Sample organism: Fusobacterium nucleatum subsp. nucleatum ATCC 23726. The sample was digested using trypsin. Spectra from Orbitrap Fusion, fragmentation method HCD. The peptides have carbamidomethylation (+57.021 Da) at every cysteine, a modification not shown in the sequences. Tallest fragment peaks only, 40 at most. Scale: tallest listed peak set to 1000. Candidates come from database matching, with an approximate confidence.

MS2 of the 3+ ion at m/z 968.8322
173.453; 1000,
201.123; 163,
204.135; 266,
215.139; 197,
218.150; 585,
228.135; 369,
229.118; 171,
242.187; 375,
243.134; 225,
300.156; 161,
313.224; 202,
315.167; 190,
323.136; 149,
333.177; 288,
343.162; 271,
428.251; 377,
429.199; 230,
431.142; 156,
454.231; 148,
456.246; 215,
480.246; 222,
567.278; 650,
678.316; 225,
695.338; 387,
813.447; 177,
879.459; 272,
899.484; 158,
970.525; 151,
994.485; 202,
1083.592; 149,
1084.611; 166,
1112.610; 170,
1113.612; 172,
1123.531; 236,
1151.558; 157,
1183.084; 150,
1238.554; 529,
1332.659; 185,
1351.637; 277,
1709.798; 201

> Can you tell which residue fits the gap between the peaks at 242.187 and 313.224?
The gap is 71.037, which matches alanine (A), residue mass 71.037.

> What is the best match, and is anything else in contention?
IKADIEAGTLALNDKIDEDAIQSFDAK (99%)

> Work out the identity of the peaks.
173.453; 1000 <?>,
201.123; 163 <y2-NH3>,
204.135; 266 <?>,
215.139; 197 <int. TL>,
218.150; 585 <y2>,
228.135; 369 <int. LN>,
229.118; 171 <int. DI>,
242.187; 375 <b2>,
243.134; 225 <int. IE>,
300.156; 161 <int. ADI>,
313.224; 202 <b3>,
315.167; 190 <y3-H2O>,
323.136; 149 <?>,
333.177; 288 <y3>,
343.162; 271 <int. LND>,
428.251; 377 <b4>,
429.199; 230 <int. ADIE>,
431.142; 156 <int. DEDA>,
454.231; 148 <?>,
456.246; 215 <?>,
480.246; 222 <y4>,
567.278; 650 <y5>,
678.316; 225 <y6-NH3>,
695.338; 387 <y6>,
813.447; 177 <?>,
879.459; 272 <y8>,
899.484; 158 <b9>,
970.525; 151 <?>,
994.485; 202 <y9>,
1083.592; 149 <?>,
1084.611; 166 <?>,
1112.610; 170 <?>,
1113.612; 172 <?>,
1123.531; 236 <y10>,
1151.558; 157 <?>,
1183.084; 150 <?>,
1238.554; 529 <y11>,
1332.659; 185 <?>,
1351.637; 277 <y12>,
1709.798; 201 <?>

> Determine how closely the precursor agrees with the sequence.
The computed m/z is 968.8327; the error is therefore -0.6 ppm.